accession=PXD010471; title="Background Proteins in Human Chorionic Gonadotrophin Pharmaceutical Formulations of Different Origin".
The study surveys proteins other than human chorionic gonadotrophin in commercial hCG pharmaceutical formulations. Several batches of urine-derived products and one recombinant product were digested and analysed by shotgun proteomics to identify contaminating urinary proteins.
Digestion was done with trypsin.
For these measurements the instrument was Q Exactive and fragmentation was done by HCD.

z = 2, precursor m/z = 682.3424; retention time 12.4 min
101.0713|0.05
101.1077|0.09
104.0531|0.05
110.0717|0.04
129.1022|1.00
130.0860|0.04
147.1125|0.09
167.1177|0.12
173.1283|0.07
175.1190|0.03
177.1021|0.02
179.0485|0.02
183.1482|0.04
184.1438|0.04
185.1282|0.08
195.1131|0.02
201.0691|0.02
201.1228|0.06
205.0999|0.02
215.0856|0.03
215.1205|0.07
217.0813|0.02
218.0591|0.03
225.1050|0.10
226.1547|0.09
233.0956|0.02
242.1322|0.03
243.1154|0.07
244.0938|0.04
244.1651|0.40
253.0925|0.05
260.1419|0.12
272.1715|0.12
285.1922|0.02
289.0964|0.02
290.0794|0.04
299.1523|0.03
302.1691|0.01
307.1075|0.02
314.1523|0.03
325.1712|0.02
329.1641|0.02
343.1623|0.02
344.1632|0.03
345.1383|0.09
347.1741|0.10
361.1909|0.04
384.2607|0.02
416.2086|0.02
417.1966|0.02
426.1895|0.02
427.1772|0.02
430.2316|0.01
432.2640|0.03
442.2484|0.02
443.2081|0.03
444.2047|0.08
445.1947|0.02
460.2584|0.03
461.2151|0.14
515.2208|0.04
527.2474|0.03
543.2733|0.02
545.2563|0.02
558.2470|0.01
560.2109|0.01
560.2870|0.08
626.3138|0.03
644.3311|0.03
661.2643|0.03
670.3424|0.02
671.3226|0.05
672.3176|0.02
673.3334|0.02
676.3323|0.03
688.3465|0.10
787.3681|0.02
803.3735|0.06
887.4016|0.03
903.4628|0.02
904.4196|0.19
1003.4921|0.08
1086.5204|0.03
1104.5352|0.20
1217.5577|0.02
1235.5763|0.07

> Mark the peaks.
- 147.1125: y1 +K
- 244.1651: y2 +P
- 347.1741: y3 +C
- 461.2151: y4 +N
- 560.2870: y5 +V
- 688.3465: y6 +Q
- 803.3735: y7 +D
- 904.4196: y8 +T
- 1003.4921: y9 +V
- 1104.5352: y10 +T
- 1235.5763: y11 +M
- 260.1419: b2 +KM
- 361.1909: b3 +T
- 460.2584: b4 +V
- 676.3323: b6 +TD
- 903.4628: b8 +QV
- 1217.5577: b11 +NCP
- 129.1022: y1-H2O
- 130.0860: y1-NH3
- 226.1547: y2-H2O
- 329.1641: y3-H2O
- 443.2081: y4-H2O
- 671.3226: y6-NH3
- 887.4016: y8-NH3
- 444.2047: y8-NH3 2+
- 1086.5204: y10-H2O
- 242.1322: b2-H2O
- 243.1154: b2-NH3
- 344.1632: b3-NH3
- 442.2484: b4-H2O
- 787.3681: b7-NH3
- 101.1077: a1
- 432.2640: a4
- 673.3334: prec-H2O 2+
- 173.1283: int(TV-CO)
- 201.0691: int(CP)
- 201.1228: int(TV)
- 205.0999: int(MT-CO)
- 215.0856: int(MT-H2O)
- 217.0813: int(TD)
- 218.0591: int(NC)
- 233.0956: int(MT)
- 244.0938: int(DQ)
- 302.1691: int(TVT)
- 343.1623: int(DQV)
- 345.1383: int(TDQ)
- 417.1966: int(TVTD)
- 101.0713: imm. Q
- 104.0531: imm. M

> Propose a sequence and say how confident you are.
KMTVTDQVNCPK (0.99)

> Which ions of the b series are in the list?
b2, b3, b4, b6, b8 and b11.